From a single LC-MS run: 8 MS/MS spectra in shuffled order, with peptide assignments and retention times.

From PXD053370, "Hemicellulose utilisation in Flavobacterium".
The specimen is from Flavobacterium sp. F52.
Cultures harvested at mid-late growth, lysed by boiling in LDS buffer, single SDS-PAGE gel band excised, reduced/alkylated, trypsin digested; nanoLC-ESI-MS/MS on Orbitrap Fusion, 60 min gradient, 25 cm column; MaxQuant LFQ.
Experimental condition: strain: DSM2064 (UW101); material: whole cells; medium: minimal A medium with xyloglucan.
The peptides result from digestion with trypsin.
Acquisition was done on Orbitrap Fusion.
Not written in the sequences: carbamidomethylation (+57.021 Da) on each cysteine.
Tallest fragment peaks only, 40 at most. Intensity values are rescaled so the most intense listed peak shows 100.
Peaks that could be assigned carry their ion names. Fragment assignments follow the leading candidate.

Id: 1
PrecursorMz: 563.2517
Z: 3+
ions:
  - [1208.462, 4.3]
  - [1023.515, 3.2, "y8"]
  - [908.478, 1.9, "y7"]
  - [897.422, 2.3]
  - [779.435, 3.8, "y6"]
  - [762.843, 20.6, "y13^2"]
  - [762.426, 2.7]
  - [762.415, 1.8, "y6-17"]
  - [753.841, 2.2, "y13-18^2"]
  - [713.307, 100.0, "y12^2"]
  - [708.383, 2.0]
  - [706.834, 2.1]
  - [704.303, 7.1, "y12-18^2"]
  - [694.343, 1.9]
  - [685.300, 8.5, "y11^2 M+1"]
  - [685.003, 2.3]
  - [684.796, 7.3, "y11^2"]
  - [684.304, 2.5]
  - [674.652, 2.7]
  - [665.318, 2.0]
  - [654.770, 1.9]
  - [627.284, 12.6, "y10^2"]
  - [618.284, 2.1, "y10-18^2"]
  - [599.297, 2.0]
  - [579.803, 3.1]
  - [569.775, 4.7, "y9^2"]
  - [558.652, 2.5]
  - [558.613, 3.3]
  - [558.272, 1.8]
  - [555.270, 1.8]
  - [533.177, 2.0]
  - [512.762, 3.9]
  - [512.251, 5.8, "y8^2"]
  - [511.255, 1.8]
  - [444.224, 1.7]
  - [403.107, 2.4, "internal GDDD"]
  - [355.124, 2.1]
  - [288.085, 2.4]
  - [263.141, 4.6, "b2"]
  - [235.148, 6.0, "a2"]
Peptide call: YVGDDDDEIRYEAK
Assignment confidence: very strong, 99%
RT: 18.8 min

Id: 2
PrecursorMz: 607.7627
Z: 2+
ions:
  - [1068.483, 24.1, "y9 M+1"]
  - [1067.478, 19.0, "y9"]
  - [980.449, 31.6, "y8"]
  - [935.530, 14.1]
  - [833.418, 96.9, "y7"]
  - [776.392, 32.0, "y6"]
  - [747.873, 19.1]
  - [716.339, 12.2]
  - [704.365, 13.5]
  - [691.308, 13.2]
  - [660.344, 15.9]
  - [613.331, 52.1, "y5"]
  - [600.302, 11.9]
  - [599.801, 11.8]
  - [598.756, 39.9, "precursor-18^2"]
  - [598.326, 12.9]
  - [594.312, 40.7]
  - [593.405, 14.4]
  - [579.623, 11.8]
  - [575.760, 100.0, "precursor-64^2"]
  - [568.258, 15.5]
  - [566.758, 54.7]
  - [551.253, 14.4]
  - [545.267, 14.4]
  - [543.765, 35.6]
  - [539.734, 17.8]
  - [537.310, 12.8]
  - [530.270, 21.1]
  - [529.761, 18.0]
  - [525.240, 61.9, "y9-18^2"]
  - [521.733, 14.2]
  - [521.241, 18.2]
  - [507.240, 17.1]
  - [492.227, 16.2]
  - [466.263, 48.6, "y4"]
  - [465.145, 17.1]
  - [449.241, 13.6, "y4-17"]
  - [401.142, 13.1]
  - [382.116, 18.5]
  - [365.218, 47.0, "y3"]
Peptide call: M[Oxidation]SM[Oxidation]GYFTFAK
Assignment confidence: very strong, 99%
RT: 29.0 min

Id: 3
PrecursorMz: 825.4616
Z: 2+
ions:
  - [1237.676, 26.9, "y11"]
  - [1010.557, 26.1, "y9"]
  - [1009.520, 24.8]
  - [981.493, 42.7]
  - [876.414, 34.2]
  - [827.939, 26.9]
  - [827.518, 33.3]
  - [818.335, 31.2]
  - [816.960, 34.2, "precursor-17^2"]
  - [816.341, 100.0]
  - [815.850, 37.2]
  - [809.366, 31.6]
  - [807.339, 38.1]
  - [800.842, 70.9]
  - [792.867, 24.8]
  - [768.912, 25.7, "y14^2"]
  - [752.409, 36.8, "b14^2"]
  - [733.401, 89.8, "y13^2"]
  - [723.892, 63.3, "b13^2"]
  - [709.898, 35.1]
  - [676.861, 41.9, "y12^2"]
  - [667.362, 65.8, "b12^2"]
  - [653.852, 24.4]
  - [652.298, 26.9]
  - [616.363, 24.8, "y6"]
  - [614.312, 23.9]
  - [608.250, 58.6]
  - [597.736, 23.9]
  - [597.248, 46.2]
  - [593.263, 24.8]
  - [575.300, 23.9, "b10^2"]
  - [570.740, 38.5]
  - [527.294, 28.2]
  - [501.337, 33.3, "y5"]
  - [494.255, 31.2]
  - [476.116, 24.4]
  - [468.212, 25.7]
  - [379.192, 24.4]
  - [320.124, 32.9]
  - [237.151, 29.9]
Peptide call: IALDQVEKHDIAIGK
Assignment confidence: very strong, 99%
RT: 25.6 min

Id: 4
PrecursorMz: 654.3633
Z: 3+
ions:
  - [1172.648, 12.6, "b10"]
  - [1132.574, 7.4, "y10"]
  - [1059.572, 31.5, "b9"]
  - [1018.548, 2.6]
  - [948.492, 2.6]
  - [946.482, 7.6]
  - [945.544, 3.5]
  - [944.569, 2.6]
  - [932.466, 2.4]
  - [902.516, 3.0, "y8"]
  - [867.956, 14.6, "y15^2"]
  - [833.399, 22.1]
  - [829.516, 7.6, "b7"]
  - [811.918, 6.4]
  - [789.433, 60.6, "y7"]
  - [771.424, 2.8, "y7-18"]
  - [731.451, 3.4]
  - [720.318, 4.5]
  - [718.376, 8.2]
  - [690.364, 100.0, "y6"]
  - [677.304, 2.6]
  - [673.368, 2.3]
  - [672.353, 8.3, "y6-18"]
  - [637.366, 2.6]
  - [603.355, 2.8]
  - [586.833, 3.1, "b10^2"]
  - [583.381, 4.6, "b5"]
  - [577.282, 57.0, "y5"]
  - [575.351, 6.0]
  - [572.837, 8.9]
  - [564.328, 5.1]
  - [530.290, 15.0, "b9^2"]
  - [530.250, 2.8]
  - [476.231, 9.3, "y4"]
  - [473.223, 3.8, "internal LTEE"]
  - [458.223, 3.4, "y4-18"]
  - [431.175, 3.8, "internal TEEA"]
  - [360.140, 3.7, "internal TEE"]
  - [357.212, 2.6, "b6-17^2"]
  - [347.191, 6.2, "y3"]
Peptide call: IIIKDFVDDIVLTEEAK
Assignment confidence: very strong, 99%
RT: 43.2 min

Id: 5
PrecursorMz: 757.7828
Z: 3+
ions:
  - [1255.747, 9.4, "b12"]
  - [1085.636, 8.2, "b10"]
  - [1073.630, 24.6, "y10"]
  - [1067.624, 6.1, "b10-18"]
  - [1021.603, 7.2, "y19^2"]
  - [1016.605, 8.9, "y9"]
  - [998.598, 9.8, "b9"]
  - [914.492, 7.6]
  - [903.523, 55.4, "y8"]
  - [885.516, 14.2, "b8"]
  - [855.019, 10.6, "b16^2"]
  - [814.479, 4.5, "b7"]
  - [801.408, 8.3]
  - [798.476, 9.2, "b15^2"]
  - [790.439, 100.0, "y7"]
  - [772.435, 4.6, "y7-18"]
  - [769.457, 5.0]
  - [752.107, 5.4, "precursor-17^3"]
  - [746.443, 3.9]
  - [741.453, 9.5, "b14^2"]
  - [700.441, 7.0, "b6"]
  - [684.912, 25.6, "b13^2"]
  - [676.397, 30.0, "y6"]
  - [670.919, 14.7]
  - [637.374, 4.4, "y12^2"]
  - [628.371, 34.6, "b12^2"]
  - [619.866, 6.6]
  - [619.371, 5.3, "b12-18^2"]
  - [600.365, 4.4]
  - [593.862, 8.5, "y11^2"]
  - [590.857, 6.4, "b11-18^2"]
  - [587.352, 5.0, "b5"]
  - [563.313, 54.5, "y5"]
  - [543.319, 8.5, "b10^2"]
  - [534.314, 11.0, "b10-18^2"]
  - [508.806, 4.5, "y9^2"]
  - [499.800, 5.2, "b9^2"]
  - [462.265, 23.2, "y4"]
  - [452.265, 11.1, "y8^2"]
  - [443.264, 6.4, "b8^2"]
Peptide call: TKPFLLNALSLGIINLTSLSR
Assignment confidence: very strong, 99%
RT: 46.9 min

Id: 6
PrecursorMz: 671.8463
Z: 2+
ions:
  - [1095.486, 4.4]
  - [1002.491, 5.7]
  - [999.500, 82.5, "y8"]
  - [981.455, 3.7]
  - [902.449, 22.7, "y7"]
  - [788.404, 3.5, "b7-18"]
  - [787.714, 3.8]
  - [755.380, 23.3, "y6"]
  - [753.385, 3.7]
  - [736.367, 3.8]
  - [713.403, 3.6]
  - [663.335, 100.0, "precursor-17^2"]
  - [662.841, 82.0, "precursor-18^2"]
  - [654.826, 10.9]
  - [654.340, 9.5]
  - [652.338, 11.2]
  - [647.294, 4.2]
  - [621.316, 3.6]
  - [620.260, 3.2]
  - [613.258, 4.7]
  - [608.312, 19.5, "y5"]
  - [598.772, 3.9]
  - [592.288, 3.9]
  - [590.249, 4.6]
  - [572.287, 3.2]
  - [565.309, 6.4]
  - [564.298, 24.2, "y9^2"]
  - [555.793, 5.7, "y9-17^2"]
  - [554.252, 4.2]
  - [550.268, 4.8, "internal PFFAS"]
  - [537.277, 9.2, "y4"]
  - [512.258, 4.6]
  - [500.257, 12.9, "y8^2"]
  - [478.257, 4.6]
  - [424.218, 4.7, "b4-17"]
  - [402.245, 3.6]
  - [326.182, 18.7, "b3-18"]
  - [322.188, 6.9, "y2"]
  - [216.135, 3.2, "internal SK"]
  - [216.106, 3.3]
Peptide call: QSKPFFASQFR
Assignment confidence: very strong, 99%
RT: 25.7 min

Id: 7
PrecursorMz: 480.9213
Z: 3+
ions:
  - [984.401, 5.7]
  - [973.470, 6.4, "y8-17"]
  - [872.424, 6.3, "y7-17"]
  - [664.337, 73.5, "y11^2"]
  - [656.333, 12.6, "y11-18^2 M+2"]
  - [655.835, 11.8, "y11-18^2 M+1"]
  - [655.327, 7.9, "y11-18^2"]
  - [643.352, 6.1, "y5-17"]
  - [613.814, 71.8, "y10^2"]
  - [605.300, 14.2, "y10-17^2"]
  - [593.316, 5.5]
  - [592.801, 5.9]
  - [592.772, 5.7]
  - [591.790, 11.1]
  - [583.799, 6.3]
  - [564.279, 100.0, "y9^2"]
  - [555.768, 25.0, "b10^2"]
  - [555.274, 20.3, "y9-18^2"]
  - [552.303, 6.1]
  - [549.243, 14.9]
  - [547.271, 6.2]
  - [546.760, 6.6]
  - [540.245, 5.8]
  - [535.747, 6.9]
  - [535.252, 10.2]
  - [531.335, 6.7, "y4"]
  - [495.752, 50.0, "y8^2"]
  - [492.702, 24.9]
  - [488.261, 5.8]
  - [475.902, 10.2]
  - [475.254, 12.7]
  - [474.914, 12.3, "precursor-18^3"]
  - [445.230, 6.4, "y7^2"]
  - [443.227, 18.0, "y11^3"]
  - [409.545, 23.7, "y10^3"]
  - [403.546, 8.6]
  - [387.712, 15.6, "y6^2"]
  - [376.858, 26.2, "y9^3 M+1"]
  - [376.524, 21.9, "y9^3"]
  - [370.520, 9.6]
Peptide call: ITVHTDNESIRR
Assignment confidence: very strong, 99%
RT: 12.8 min

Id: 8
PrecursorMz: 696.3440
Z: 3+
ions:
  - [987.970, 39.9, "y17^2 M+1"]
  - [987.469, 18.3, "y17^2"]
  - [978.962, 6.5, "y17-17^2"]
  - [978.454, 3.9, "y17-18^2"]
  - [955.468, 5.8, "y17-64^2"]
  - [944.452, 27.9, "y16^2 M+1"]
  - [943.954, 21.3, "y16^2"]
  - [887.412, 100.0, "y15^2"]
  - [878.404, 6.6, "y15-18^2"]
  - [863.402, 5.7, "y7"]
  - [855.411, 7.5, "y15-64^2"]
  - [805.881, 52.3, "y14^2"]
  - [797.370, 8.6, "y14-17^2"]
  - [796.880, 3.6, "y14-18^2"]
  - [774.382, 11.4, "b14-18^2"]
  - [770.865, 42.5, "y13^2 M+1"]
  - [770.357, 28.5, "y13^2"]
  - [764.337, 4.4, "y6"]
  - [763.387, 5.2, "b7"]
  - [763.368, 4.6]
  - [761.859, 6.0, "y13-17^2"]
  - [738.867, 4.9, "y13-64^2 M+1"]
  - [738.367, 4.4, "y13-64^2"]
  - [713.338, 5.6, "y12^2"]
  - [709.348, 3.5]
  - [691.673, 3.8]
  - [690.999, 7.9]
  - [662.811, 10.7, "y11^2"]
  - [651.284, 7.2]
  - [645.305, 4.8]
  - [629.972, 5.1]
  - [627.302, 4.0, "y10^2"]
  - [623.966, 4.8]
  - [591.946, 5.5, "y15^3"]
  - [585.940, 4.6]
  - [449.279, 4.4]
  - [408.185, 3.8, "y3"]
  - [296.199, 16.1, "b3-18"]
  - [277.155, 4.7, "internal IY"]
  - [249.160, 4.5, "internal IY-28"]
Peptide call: LSIYANTAFDKVNQNM[Oxidation]NK
Assignment confidence: very strong, 99%
RT: 27.7 min